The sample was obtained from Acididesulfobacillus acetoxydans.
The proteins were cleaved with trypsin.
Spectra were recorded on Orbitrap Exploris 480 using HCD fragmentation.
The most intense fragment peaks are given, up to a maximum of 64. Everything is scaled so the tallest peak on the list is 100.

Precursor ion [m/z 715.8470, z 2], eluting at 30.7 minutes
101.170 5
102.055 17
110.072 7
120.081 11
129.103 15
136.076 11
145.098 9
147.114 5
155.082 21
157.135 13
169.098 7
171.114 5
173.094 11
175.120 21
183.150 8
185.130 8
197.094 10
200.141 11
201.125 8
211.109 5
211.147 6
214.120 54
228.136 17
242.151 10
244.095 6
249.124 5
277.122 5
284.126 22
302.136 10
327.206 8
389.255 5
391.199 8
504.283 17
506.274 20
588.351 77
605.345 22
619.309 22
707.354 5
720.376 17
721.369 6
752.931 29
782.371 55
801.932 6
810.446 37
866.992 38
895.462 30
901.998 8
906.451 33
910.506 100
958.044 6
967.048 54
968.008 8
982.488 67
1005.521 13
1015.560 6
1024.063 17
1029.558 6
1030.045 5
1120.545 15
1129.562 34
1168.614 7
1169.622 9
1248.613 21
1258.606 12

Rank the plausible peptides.
  ATEFSLYDLSER | very high

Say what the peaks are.
982.49 = y8 | 782.37 = y6 | 1129.56 = y9 | 895.46 = y7 | 284.13 = b3-H2O | 619.31 = y5 | 155.08 = b2-H2O | 175.12 = y1 | 504.28 = y4 | 102.06 = immonium E | 1258.61 = y10 | 173.09 = b2 | 136.08 = immonium Y | 120.08 = immonium F | 302.14 = b3 | 145.10 = a2 | 391.20 = y3